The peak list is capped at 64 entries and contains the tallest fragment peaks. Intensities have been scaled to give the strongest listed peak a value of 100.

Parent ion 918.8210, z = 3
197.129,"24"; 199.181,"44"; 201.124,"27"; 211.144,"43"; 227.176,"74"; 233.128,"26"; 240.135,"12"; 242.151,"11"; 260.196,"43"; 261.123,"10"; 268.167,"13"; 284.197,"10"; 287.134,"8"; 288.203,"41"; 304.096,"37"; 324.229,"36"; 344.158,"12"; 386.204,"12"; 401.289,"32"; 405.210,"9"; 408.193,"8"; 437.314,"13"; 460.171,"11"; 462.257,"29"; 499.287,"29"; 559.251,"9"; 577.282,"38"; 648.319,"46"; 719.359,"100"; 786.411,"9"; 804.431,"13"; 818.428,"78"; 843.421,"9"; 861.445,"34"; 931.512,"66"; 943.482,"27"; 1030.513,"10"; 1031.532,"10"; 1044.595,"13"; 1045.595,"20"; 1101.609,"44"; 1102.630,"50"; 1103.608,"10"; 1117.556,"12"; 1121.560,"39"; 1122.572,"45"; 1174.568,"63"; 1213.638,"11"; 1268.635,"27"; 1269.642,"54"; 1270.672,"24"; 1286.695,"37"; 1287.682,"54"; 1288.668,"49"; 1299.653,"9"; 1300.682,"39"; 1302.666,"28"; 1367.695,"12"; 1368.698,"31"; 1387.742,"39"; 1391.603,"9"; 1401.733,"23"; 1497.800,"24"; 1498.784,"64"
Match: KEQISFAGPYFVTGQGLLVAADSDIK (confidence 99%)
Theoretical neutral mass: 2753.4276 Da; Precursor error: +4.9 ppm; Explained intensity: 43%; Cleavages seen: 17 of 25; Neutral mass: 2753.441 Da; Residues whose order the peaks leave open: K1-Q3, S5-A7, P9-Y10, G14-Q15, S23-D24, I25-K26
Matched peaks:
197.129,"24" "none"; 199.181,"44" "none"; 201.124,"27" "none"; 211.144,"43" "none"; 227.176,"74" "none"; 233.128,"26" "none"; 240.135,"12" "b(2)-H2O"; 242.151,"11" "VAA internal"; 260.196,"43" "y(2)"; 261.123,"10" "none"; 268.167,"13" "none"; 284.197,"10" "GLL internal"; 287.134,"8" "TGQ internal"; 288.203,"41" "none"; 304.096,"37" "none"; 324.229,"36" "none"; 344.158,"12" "TGQG internal"; 386.204,"12" "b(3)"; 401.289,"32" "none"; 405.210,"9" "FVTG internal"; 408.193,"8" "PYF internal"; 437.314,"13" "none"; 460.171,"11" "none"; 462.257,"29" "y(4)"; 499.287,"29" "b(4)"; 559.251,"9" "none"; 577.282,"38" "y(5)"; 648.319,"46" "y(6)"; 719.359,"100" "y(7)"; 786.411,"9" "b(7)-H2O"; 804.431,"13" "b(7)"; 818.428,"78" "y(8)"; 843.421,"9" "none"; 861.445,"34" "b(8)"; 931.512,"66" "y(9)"; 943.482,"27" "none"; 1030.513,"10" "none"; 1031.532,"10" "none"; 1044.595,"13" "y(10)"; 1045.595,"20" "none"; 1101.609,"44" "y(11)"; 1102.630,"50" "none"; 1103.608,"10" "none"; 1117.556,"12" "none"; 1121.560,"39" "b(10)"; 1122.572,"45" "b(10) iso1"; 1174.568,"63" "none"; 1213.638,"11" "none"; 1268.635,"27" "b(11)"; 1269.642,"54" "none"; 1270.672,"24" "none"; 1286.695,"37" "y(13)"; 1287.682,"54" "none"; 1288.668,"49" "none"; 1299.653,"9" "none"; 1300.682,"39" "none"; 1302.666,"28" "none"; 1367.695,"12" "b(12)"; 1368.698,"31" "none"; 1387.742,"39" "y(14)"; 1391.603,"9" "none"; 1401.733,"23" "none"; 1497.800,"24" "none"; 1498.784,"64" "none"

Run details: This sample is of Microbacterium sp. origin. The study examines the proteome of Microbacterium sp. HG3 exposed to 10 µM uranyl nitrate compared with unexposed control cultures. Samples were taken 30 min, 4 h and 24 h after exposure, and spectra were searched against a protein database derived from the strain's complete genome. Sample details: strain: HG3. For digestion, trypsin was used. Instrument used: Q Exactive HF.